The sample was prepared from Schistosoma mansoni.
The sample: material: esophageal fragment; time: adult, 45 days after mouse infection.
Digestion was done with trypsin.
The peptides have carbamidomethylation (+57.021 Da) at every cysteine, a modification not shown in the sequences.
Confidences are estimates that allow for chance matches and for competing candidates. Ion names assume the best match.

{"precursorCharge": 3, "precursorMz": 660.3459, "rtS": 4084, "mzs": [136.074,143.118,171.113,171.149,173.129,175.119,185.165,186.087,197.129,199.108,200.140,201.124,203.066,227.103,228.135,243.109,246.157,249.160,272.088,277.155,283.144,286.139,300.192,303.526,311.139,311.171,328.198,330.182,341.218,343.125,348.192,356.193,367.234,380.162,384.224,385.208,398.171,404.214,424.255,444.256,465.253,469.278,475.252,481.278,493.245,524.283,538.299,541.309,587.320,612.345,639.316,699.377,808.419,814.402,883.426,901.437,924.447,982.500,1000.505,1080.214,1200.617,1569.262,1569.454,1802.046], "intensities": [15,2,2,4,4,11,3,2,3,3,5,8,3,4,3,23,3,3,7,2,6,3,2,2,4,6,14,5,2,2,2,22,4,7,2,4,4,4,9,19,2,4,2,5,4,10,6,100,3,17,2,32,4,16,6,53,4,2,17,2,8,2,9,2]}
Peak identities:
y(1)+ +R: 175.119
y(2)+ +A: 246.157
y(4)+ +PT: 444.256
y(5)+ +P: 541.309
y(6)+ +A: 612.345
y(7)+ +S: 699.377
y(8)+ +D: 814.402
y(9)+ +S: 901.437
y(10)+ +V: 1000.505
y(12)+ +SL: 1200.617
b(3)+ +GAN: 243.109
b(4)+ +L: 356.193
b(5)+ +I: 469.278
y(5)-NH3+: 524.283
y(9)-H2O+: 883.426
y(10)-H2O+: 982.500
a(4)+: 328.198
int(PT-CO): 171.113
int(SL-CO): 173.129
int(AN): 186.087
int(PT): 199.108
int(NL-CO): 200.140
int(SL): 201.124
int(SD): 203.066
int(NL): 228.135
int(IY-CO): 249.160
int(IY): 277.155
int(YF-CO): 283.144
int(SLV): 300.192
int(YF): 311.139
int(FSL-H2O): 330.182
int(NLI): 341.218
int(FSL): 348.192
int(YFS-H2O): 380.162
int(YFS): 398.171
imm Y: 136.074
Putative peptide: GANLIYFSLVSDSAPPTAR [very high, 99%]
PTMs: none
Molecular formula: C89H139N23O28
Theoretical neutral mass: 1978.0160 Da
Bonds covered: 13 of 18
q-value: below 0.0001
Protein: Cofilin (G4LZY0)
Residues whose order the peaks leave open: G1-N3, Y6-F7, S8-L9, P16-T17